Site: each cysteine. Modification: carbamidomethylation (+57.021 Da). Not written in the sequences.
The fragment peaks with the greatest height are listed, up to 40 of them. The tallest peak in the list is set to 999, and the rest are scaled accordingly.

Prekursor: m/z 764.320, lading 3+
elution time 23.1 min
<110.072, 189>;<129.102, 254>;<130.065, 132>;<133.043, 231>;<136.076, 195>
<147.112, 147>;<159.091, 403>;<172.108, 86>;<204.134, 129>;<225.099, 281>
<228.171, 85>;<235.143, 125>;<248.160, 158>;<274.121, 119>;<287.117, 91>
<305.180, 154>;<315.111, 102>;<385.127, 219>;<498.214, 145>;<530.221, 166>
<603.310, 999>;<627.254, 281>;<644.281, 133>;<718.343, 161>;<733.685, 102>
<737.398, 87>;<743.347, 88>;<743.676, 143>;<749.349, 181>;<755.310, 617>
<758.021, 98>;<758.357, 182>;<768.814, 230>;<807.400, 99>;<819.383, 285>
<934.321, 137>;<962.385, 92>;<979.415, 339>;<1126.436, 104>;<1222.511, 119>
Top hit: SHCLEQPGCGWCTDPSNTGK (prob. 90%)
Modified residues: only the fixed ones; Chemical formula: C92H139N29O34S3; Theoretical neutral mass: 2289.9201 Da; Backbone bonds with an ion: 14 of 19; Protein: Attractin (ATRN, O75882); Species: Homo sapiens; Precursor neutral mass: 2289.938 Da; Residues the ladder does not order: S1-H2, P7-C9, P15-N17
What each peak is: {"y1+": 147.112, "y2+": 204.134, "y3+": 305.180, "y6+": 603.310, "y7+": 718.343, "y8+": 819.383, "y9+": 979.415, "y11+": 1222.511, "y14++": 768.814, "b2+": 225.099, "b3+": 385.127, "b4+": 498.214, "b5+": 627.254, "b6+": 755.310, "b10+": 1126.436, "y1-H2O+": 129.102, "y9-NH3+": 962.385, "CL internal": 274.121, "PGC internal": 315.111, "imm(H)": 110.072, "imm(C(cam))": 133.043, "imm(W)": 159.091}

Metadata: This sample is of Homo sapiens origin. Recorded for this sample: material: urine; clinical group: healthy; extract: protein fraction (ultrafiltration retentate, digested); fraction: fraction 6; method: LC-MS/MS, Q Exactive. Tandem mass spectra were obtained by HCD.